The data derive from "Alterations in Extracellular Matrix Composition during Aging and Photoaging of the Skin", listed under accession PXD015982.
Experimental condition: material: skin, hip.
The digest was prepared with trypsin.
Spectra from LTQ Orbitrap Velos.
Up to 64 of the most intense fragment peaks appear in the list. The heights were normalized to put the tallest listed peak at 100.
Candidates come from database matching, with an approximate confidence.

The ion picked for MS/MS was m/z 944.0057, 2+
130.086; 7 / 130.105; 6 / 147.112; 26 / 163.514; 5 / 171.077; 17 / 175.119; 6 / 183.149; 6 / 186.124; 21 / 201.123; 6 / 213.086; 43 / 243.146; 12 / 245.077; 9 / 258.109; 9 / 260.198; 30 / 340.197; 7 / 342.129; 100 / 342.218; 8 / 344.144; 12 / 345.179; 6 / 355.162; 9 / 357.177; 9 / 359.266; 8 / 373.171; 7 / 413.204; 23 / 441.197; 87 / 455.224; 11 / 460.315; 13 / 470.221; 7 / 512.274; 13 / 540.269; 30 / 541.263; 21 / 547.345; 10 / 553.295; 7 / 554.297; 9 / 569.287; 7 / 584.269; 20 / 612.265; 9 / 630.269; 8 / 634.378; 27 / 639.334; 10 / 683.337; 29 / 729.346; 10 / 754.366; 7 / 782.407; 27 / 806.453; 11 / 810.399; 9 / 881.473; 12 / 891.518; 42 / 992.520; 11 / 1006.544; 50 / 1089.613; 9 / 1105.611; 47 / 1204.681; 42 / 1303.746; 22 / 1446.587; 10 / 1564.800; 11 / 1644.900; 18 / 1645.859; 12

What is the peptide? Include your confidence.
GGKPDEVVVDGTVSSTVLK
Match probability: 0.99
Close rivals: nothing close

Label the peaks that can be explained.
147.112 (y1), 260.198 (y2), 359.266 (y3), 460.315 (y4), 547.345 (y5), 634.378 (y6), 891.518 (y9), 1006.544 (y10), 1105.611 (y11), 1204.681 (y12), 1303.746 (y13), 243.146 (b3), 340.197 (b4), 455.224 (b5), 584.269 (b6), 683.337 (b7), 782.407 (b8), 881.473 (b9), 130.086 (y1-NH3), 186.124 (int GK), 201.123 (int TV), 213.086 (int PD), 245.077 (int DE), 342.129 (int PDE), 344.144 (int DEV), 345.179 (int GTVS), 373.171 (int VDGT), 441.197 (int PDEV), 540.269 (int PDEVV), 639.334 (int PDEVVV)

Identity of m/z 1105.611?
m/z 1105.611 represents y11, namely the last 11 residues (VDGTVSSTVLK), charge 1+.

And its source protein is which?
Collagen alpha-1(XIV) chain (COL14A1, Q05707), residues 392 to 410.